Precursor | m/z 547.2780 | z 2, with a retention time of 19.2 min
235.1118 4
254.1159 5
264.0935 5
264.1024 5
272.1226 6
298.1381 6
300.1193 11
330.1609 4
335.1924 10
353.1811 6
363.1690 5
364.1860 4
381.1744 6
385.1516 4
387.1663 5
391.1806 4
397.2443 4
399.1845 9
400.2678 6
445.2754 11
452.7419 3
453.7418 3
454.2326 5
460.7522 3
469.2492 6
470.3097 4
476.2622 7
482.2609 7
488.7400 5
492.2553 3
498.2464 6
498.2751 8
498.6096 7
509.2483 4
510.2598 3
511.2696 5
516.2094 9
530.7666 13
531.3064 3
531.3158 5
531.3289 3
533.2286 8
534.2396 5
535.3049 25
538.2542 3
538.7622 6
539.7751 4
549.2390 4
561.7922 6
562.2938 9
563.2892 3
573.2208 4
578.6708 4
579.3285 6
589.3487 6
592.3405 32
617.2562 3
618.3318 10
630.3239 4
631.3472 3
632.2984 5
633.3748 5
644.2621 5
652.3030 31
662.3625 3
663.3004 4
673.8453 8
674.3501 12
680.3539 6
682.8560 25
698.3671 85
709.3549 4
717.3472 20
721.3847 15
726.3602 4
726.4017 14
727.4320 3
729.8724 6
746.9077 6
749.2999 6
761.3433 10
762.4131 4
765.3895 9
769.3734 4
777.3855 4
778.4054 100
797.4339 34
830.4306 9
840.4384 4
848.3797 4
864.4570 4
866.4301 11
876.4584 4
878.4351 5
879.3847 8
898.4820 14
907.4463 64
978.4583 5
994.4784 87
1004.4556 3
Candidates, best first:
- VSEGEFQAVK [99%]
Modifications: none
Precursor error: -3.4 ppm
Explained intensity: 32%
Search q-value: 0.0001
Measured neutral mass: 1092.541 Da
Annotation: y7 = 778.4054, y9 = 994.4784, y8 = 907.4463, y5 = 592.3405, y6 = 721.3847, y4 = 445.2754, b3-18 = 298.1381, p-17^2 = 538.7622, y8^2 = 454.2326, y9-18^2 = 488.7400, b8 = 848.3797

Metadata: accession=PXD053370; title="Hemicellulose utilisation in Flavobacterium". Biological source: Flavobacterium sp. F52. Conditions of this sample: material: whole cells; medium: minimal A medium with glucose. The sample was digested using trypsin. Spectra were acquired on Orbitrap Fusion.